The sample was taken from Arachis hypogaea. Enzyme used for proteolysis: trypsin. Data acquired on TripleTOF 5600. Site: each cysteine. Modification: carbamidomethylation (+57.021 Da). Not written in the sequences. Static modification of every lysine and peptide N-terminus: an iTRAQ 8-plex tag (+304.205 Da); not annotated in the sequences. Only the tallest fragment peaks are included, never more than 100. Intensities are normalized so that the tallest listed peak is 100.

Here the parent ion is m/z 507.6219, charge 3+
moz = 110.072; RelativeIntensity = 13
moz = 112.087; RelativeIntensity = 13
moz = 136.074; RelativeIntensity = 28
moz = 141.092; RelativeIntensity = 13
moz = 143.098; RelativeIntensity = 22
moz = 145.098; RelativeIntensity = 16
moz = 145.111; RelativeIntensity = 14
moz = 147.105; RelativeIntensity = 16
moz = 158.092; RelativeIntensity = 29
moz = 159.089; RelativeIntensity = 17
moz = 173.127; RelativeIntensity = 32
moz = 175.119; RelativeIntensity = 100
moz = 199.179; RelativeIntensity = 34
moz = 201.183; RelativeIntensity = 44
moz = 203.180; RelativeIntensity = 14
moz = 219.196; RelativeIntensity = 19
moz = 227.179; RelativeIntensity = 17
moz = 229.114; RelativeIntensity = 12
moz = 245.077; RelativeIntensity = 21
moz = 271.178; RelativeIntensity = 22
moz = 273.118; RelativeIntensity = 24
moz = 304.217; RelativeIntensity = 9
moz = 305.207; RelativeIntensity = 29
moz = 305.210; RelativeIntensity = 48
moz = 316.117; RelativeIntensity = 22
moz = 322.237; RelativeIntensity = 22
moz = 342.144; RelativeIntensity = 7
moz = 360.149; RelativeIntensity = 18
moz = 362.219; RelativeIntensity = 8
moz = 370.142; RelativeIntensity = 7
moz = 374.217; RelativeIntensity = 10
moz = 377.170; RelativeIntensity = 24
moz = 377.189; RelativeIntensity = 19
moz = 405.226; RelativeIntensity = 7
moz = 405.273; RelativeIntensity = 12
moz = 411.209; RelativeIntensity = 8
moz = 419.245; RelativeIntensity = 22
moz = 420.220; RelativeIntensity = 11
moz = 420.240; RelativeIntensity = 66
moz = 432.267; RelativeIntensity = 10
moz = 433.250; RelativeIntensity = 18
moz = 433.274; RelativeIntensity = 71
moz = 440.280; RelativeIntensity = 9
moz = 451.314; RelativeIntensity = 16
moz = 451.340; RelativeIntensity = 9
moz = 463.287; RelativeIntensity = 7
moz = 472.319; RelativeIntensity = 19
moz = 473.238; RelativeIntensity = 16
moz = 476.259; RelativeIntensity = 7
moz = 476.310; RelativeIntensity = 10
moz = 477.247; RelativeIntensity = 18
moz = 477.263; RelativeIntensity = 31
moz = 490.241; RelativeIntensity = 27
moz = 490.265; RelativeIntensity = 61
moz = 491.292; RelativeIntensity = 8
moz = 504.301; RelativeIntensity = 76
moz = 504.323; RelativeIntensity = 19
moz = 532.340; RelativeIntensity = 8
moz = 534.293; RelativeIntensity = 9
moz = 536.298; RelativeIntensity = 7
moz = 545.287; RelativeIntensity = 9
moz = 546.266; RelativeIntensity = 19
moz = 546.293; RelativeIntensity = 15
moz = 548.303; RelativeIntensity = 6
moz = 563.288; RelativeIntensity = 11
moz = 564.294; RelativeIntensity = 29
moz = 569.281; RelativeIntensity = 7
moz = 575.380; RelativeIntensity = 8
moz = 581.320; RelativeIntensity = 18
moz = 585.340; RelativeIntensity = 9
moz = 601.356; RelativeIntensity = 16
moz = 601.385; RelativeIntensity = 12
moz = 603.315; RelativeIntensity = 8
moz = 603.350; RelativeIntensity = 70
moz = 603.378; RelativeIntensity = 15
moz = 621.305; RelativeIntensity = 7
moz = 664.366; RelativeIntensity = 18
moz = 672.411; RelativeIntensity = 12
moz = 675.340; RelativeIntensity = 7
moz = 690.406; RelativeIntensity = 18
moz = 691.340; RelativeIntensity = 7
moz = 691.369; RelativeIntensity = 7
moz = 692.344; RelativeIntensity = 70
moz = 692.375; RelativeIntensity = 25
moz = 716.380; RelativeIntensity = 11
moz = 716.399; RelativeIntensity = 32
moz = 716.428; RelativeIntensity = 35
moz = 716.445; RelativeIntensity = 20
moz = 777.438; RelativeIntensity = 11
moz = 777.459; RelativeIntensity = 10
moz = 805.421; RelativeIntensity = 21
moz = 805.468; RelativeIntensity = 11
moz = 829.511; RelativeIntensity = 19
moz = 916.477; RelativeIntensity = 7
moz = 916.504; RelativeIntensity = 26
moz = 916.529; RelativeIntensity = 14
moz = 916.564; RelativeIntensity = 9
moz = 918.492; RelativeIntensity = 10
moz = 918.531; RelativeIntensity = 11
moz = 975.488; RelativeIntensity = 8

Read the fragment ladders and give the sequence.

For precursor m/z 507.6219 and charge 3+: neutral mass 1519.844 Da.

y ions in order from the C-terminus, measured from water plus a proton (19.018):
y1 175.119: +156.101 = R
y ion 490.265: +315.146 = unidentified residues
y ion 603.350: +113.085 = L/I
y ion 716.428: +113.078 = L/I
y ion 829.511: +113.083 = L/I
Last y -> MH+ (whole peptide): 691.34 = unidentified residues

b series, N-terminal end first, starting from the mass of a proton (1.007):
b1 420.240: +419.233 = a mass that would fit D, after taking off the terminal +304.21
b2 477.263: +57.023 = G
b3 564.294: +87.031 = S
b4 692.344: +128.050 = Q
b5 805.421: +113.077 = L/I

Reading, N- to C-terminus: <gap 419.233>GSQLLL<gap 315.146>R (unresolved stretches are given as masses). Read L as L or I.

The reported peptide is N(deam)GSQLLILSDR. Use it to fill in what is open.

419.233 Da is (itraq8)-N(deam), whose residues add up to 419.232.
315.146 Da is LSD, whose residues add up to 315.143.
Peptide mass: 1519.851 Da (calculated).

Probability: 0.99
Interpreted peaks: [(112.087, "R-NH3 immonium"), (158.092, "y1-NH3"), (175.119, "y1"), (273.118, "y2-NH3"), (360.149, "y3-NH3"), (420.240, "b1"), (473.238, "y4-NH3"), (477.263, "b2"), (490.265, "y4"), (536.298, "a3"), (546.293, "b3-H2O"), (564.294, "b3"), (585.340, "y5-H2O"), (603.350, "y5"), (692.344, "b4"), (716.428, "y6"), (777.438, "a5"), (805.421, "b5"), (829.511, "y7"), (918.531, "b6")]